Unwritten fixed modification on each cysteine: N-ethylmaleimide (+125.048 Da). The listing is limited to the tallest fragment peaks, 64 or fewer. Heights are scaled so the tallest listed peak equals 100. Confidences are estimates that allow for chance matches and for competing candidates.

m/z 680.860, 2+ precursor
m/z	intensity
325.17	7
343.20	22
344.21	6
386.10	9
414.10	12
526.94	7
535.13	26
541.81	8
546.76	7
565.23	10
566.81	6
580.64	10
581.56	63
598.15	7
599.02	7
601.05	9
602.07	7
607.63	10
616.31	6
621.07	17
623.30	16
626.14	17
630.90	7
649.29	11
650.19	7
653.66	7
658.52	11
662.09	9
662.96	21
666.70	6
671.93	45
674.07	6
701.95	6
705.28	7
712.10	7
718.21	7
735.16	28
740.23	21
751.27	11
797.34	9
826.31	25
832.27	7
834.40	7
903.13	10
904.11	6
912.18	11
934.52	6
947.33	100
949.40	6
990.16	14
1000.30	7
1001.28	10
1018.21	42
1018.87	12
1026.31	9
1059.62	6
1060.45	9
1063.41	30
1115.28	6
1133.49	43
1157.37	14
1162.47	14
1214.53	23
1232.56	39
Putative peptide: KVDAPVTDSLMGK
Estimated confidence: 99%
Modifications: none | Chemical formula: C58H101N15O20S | Monoisotopic mass: 1359.7068 Da | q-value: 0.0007 | Precursor neutral mass: 1359.705 Da
Peak identities: 325.17 -> b3-H2O; 343.20 -> b3; 386.10 -> a4; 414.10 -> b4; 535.13 -> y5; 671.93 -> precursor-H2O²⁺; 751.27 -> y7; 826.31 -> b8; 832.27 -> y8-H2O; 947.33 -> y9; 1000.30 -> y10-H2O; 1018.21 -> y10; 1026.31 -> b10; 1133.49 -> y11; 1157.37 -> b11; 1214.53 -> b12; 1232.56 -> y12

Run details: Proteins were proteolysed with trypsin. Fragmentation: CID; instrument: Orbitrap Fusion Lumos. Low-resolution MS/MS; allow 0.5 m/z on fragment masses.